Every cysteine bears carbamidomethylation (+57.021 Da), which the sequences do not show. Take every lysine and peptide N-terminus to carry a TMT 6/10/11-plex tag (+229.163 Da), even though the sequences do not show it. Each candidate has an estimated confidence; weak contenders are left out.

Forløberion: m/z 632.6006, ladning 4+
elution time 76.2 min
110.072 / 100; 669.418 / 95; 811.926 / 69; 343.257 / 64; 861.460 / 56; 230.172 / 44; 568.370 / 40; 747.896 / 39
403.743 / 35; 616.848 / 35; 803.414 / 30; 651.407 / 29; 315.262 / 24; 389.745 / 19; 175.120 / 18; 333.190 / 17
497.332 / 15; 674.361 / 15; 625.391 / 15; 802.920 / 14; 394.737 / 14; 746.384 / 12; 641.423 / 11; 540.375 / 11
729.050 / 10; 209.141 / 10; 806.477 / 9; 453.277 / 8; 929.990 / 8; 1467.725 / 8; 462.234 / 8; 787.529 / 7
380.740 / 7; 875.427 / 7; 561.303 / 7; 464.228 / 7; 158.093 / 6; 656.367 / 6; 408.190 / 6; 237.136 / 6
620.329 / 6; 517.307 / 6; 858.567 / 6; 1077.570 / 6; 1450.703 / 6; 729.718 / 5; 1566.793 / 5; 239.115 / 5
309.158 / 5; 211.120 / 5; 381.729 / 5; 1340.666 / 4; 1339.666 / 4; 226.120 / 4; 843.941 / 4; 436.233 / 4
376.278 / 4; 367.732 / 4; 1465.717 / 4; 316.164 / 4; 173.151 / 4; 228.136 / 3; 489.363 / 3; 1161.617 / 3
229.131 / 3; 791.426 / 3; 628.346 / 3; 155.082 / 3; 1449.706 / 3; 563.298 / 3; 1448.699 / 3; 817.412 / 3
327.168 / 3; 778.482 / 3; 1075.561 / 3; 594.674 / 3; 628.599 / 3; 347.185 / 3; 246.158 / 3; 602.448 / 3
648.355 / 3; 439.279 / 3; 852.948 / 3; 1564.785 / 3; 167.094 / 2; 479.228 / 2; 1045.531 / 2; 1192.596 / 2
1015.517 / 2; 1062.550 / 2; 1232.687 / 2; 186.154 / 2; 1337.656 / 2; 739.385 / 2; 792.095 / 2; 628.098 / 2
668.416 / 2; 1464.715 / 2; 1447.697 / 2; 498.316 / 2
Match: IPGATHVQFDKENAVESAR
Assignment confidence: very strong
PTMs: only the fixed ones
Elemental formula: C105[13C]8H181N29[15N]2O34
Calculated mass: 2526.3596 Da
Error: +5.4 ppm
Backbone bonds with an ion: 16 of 18
Species: Desulfitobacterium hafniense
Observed mass: 2526.373 Da
Ions assigned: 110.07 -> H immonium, 155.08 -> internal-PG, 158.09 -> y1-NH3, 175.12 -> y1, 209.14 -> internal-HV-CO, 211.12 -> internal-TH-CO, 226.12 -> internal-PGA, 228.14 -> internal-VQ, 229.13 -> y2-NH3, 230.17 -> intact tag, 237.14 -> internal-HV, 239.12 -> internal-TH, 246.16 -> y2, 315.26 -> a1, 316.16 -> y3-NH3, 327.17 -> internal-PGAT, 333.19 -> y3, 343.26 -> b1, 394.74 -> b6-H2O^2, 403.74 -> b6^2, 453.28 -> b7^2, 462.23 -> y4, 464.23 -> internal-PGATH, 497.33 -> b3, 517.31 -> b8^2, 540.38 -> a4, 561.30 -> y5, 563.30 -> internal-PGATHV, 568.37 -> b4, 594.67 -> b12^3, 616.85 -> y9^2, 620.33 -> y14^3, 628.10 -> p-H2O^4, 628.35 -> p-NH3^4, 628.60 -> p-NH3^4 isotope, 641.42 -> a5, 648.36 -> b10^2, 651.41 -> b5-H2O, 656.37 -> b14^3, 669.42 -> b5, 674.36 -> y10^2, 729.05 -> y18^3, 739.39 -> y11-NH3^2, 746.38 -> y7, 747.90 -> y11^2, 778.48 -> a6, 802.92 -> y12-H2O^2, 803.41 -> y12-NH3^2, 806.48 -> b6, 811.93 -> y12^2, 852.95 -> y13-NH3^2, 861.46 -> y13^2, 875.43 -> y8, 929.99 -> y14^2, 1232.69 -> y9

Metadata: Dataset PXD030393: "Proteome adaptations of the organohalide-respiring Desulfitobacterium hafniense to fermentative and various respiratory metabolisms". Sample origin: Desulfitobacterium hafniense DCB-2. Sample conditions: strain: DCB-2; material: cells; extract: OFF-Gel peptide fraction; fraction: 05. Protease for the digest: trypsin. Fragment spectra were generated by HCD and measured on Orbitrap Fusion Lumos.